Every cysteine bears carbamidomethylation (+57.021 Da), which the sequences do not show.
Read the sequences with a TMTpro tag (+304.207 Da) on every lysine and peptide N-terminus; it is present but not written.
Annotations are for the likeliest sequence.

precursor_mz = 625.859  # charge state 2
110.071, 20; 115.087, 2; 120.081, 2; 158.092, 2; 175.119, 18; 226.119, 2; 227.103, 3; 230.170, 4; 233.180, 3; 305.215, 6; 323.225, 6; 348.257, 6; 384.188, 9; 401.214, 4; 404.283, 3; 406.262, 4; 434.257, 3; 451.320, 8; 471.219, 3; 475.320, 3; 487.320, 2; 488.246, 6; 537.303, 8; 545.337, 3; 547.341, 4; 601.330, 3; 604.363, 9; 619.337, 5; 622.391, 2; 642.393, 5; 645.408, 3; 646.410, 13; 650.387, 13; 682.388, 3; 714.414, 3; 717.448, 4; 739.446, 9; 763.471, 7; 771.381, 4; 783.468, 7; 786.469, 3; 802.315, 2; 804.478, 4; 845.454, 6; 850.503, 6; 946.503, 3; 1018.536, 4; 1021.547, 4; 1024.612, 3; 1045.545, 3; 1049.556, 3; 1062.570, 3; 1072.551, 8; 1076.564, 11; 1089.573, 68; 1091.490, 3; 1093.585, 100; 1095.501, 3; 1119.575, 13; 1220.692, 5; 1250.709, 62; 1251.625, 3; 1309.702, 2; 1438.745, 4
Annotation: y1 (175.119); y3 (401.214); y4 (488.246); y5 (601.330); y6 (714.414); y7 (845.454); b1 (406.262); b2 (537.303); b3 (650.387); b4 (763.471); b5 (850.503); y1-NH3 (158.092); y3-NH3 (384.188); y4-NH3 (471.219); a3 (622.391); precursor (1250.709); whole tag (305.215)
First choice: TMIISPER (secure)
Modifications: only the fixed ones | Molecular formula: C48[13C]7H96N12[15N]2O16S | Calculated monoisotopic mass: 1249.7025 Da | Backbone bonds with an ion: 6 of 7 | Stretches of unproven order: P6-E7
Further peaks fit a co-eluting peptide: VAELSATQCCK, 3+, precursor 625.67. Ions: y1 (451.320); b2 (475.320); b3 (604.363); b4 (717.448); y3 (771.381); b5 (804.478)

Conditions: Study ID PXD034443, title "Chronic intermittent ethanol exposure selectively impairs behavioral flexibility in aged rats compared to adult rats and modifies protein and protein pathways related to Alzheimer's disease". The sample was prepared from Rattus norvegicus. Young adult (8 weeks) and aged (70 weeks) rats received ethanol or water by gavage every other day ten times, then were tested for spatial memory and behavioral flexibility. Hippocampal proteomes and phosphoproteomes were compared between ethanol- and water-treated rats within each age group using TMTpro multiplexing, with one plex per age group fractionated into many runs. Protease for the digest: trypsin. Spectrometer: Q Exactive HF.